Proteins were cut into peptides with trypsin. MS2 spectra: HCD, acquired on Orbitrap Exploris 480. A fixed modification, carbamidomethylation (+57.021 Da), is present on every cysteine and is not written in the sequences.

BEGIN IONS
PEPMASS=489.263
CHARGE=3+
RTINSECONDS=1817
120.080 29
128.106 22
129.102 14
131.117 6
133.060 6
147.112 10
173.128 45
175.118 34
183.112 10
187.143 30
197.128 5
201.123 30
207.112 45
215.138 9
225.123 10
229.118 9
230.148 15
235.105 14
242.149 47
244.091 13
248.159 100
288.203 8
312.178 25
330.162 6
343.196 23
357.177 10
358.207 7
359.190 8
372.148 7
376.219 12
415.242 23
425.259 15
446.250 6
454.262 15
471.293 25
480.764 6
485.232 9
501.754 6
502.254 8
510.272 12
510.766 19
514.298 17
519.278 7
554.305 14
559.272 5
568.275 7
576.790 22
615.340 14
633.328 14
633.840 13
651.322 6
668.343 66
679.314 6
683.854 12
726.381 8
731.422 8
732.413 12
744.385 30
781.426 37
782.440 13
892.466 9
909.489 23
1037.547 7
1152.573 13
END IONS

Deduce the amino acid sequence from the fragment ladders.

The precursor, m/z 489.263 with charge state 3+, has neutral mass 1464.767 Da.

y series, read from the C-terminus, beginning at water plus a proton (19.018):
y1 175.118: +156.100 = R
y2 312.178: +137.060 = H
y3 425.259: +113.081 = L/I
y4 554.305: +129.046 = E
y5 668.343: +114.038 = N
y6 781.426: +113.083 = L/I
y7 909.489: +128.063 = Q
y8 1037.547: +128.058 = Q
y9 1152.573: +115.026 = D
Remaining mass between the last y ion and MH+: 313.20 = a gap that this step does not resolve

That gives <313.20>DQQLNELHR; these steps do not settle the rest. Mass does not tell L from I, so L stands for either.

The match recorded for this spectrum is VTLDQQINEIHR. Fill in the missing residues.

313.20 Da is VTL, whose residues add up to 313.200.
The peptide's calculated mass is 1464.768 Da.

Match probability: 99%
Labelled peaks: a2 = 173.13 | y1 = 175.12 | b2-H2O = 183.11 | b2 = 201.12 | y2 = 312.18 | int(LDQ) = 357.18 | int(DQQ) = 372.15 | y3 = 425.26 | y7-H2O(2+) = 446.25 | int(LDQQ) = 485.23 | y8-H2O(2+) = 510.27 | y8-NH3(2+) = 510.77 | y8(2+) = 519.28 | y4 = 554.31 | y9-NH3(2+) = 568.28 | y9(2+) = 576.79 | y10(2+) = 633.33 | y5-NH3 = 651.32 | y5 = 668.34 | y11(2+) = 683.85 | y6 = 781.43 | y7-NH3 = 892.47 | y7 = 909.49 | y8 = 1037.55 | y9 = 1152.57